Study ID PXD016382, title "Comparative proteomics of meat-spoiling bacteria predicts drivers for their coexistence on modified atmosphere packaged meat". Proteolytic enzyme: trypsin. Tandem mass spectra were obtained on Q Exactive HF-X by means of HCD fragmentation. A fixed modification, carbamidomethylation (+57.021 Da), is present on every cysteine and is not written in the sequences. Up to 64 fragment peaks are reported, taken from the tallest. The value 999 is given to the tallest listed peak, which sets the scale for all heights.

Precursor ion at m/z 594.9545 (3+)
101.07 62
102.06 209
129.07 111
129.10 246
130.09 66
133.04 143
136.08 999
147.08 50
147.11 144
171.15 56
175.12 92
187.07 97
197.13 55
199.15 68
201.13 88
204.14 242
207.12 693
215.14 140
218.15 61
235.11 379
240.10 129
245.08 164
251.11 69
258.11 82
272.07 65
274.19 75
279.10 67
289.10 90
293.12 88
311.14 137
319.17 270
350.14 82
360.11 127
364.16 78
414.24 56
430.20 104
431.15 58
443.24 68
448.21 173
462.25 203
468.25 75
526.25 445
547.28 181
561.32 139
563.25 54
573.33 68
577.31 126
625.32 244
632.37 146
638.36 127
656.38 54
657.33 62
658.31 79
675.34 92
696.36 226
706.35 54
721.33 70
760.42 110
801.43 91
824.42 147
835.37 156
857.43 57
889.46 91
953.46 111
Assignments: 101.07 [imm Q], 102.06 [a1], 129.10 [y1-H2O], 130.09 [y1-NH3], 133.04 [imm C(cam)], 136.08 [imm Y], 147.11 [y1], 204.14 [y2], 215.14 [a2], 319.17 [y3], 350.14 [int. GYE], 414.24 [int. KDLG], 430.20 [y4-H2O], 448.21 [y4], 468.25 [b4-H2O], 547.28 [y5], 638.36 [b6-H2O], 656.38 [b6], 657.33 [y6-H2O], 658.31 [y6-NH3], 675.34 [y6], 801.43 [b7-H2O], 835.37 [y7]
Likeliest peptide: EIKDLGYECQVEN(deam)GK - 99%
Molecular formula: C75H119N19O29S; Calculated monoisotopic mass: 1781.8142 Da; Cleavages seen: 8 of 14; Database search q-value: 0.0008